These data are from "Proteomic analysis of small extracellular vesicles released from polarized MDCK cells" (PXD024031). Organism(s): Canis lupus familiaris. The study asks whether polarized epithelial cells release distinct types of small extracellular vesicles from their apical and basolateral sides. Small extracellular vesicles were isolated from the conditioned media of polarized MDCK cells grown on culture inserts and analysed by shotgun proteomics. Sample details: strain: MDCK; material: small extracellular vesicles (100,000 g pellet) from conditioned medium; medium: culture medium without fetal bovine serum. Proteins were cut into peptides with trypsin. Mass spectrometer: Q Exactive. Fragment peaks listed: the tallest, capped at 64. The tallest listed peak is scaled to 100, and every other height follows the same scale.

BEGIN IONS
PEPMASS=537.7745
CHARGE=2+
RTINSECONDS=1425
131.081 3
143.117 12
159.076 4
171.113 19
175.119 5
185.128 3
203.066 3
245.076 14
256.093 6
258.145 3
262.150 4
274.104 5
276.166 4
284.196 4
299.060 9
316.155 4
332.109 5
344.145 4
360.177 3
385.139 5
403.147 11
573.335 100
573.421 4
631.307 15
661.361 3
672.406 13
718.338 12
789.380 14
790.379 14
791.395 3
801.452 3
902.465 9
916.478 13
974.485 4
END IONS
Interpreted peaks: 175.119 y1 +R | 262.150 y2 +S | 573.335 y5 +PLT | 672.406 y6 +V | 801.452 y7 +E | 916.478 y8 +D | 159.076 b2 +AS | 274.104 b3 +D | 403.147 b4 +E | 256.093 b3-H2O | 385.139 b4-H2O | 131.081 a2 | 203.066 int(SD) | 245.076 int(DE) | 332.109 int(SDE) | 344.145 int(DEV)
Suggested sequence: ASDEVPLTSR
Reliability: 99%
Other candidates: n/a
PTMs: none | Cleavages seen: 6 of 9 | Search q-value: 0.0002 | Measured neutral mass: 1073.534 Da | Order not fixed by the main ion series: A1-S2, P6-T8
Probably co-isolated: VALASPEETR [z=2] - 171.113 b2 | 276.166 y2 | 284.196 b3 | 631.307 y5 | 718.338 y6 | 789.380 y7 | 902.465 y8